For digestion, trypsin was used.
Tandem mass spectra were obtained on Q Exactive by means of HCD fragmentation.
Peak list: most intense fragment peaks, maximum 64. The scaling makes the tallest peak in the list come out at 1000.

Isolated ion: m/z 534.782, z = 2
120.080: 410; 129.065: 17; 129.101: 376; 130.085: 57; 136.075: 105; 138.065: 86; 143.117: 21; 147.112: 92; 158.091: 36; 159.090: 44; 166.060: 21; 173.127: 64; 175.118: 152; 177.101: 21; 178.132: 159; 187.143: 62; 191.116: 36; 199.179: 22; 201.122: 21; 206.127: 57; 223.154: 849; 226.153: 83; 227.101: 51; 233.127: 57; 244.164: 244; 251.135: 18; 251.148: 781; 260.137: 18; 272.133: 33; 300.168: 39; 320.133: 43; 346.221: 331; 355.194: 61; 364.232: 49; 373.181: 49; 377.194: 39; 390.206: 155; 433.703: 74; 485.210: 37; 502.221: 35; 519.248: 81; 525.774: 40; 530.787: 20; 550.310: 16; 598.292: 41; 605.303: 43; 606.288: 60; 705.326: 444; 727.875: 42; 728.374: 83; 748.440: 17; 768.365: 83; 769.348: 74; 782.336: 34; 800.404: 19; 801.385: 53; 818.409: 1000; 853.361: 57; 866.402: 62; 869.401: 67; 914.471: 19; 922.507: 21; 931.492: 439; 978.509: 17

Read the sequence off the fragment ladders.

A neutral mass of 1067.549 Da follows from the precursor at m/z 534.782 with charge 2+.

y ions: C-terminus first, starting mass water plus a proton (19.018):
y1 175.118: +156.100 = R
y3 390.206: +215.088 = perhaps N + T, or Q + S (order unknown)
y4 519.248: +129.042 = E
y5 705.326: +186.078 = W
y6 818.409: +113.083 = L/I
y7 931.492: +113.083 = L/I
Step from the last y ion to MH+: 137.06 = H

b ions read from the N-terminal end; the starting point is a proton (1.007):
b2 251.148: +250.141 = perhaps H + L/I (order unknown)
b3 364.232: +113.084 = L/I
b4 550.310: +186.078 = W

What the steps support is HLLWE{215.088}R; they leave the rest open. Each L may be isoleucine.

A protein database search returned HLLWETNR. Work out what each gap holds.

Gap 215.088 -> TN (215.091)
Calculated mass 1067.551 Da; observed 1067.549 Da.

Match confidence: firm, 99%
Explained peaks: y6 at 818.409, a2 at 223.154, b2 at 251.148, y5 at 705.326, y7 at 931.492, b3-H2O at 346.221, y3 at 390.206, y1 at 175.118, y4 at 519.248, y6-NH3 at 801.385, b3 at 364.232, y3-NH3 at 373.181, immonium W at 159.090, prec-H2O(2+) at 525.774, int. LW at 300.168, y1-NH3 at 158.091, y4-NH3 at 502.221, y2-NH3 at 272.133, y7-NH3 at 914.471, y6-H2O at 800.404, b4 at 550.310